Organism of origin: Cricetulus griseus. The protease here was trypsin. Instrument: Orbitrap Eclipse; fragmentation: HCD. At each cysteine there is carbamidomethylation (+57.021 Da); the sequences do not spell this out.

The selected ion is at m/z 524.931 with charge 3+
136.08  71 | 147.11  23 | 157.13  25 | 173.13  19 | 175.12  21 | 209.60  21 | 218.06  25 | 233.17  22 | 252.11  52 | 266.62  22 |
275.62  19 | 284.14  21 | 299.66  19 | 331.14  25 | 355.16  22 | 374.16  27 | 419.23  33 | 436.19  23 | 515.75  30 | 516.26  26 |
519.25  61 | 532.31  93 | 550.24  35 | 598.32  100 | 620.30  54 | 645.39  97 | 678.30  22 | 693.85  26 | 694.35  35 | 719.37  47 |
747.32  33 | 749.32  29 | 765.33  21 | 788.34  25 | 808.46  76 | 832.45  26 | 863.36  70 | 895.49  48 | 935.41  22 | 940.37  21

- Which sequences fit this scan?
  {"HNPSNQSYILNGTK": "99%"}

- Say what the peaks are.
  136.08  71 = Imm-Y | 147.11  23 = y1 | 157.13  25 = unassigned | 173.13  19 = unassigned | 175.12  21 = unassigned | 209.60  21 = b4-H2O++ | 218.06  25 = unassigned | 233.17  22 = unassigned | 252.11  52 = b2 | 266.62  22 = b5-H2O++ |
275.62  19 = b5++ | 284.14  21 = unassigned | 299.66  19 = unassigned | 331.14  25 = unassigned | 355.16  22 = unassigned | 374.16  27 = b7-H2O++ | 419.23  33 = y4 | 436.19  23 = b4 | 515.75  30 = unassigned | 516.26  26 = unassigned |
519.25  61 = p-NH3+++ | 532.31  93 = y5 | 550.24  35 = b5 | 598.32  100 = unassigned | 620.30  54 = unassigned | 645.39  97 = y6 | 678.30  22 = b6 | 693.85  26 = unassigned | 694.35  35 = unassigned | 719.37  47 = unassigned |
747.32  33 = b7-H2O | 749.32  29 = unassigned | 765.33  21 = b7 | 788.34  25 = unassigned | 808.46  76 = y7 | 832.45  26 = unassigned | 863.36  70 = unassigned | 895.49  48 = y8 | 935.41  22 = unassigned | 940.37  21 = unassigned

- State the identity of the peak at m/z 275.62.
  The peak at m/z 275.62 comes from b5++, that is, the first 5 residues (HNPSN), charge 2+.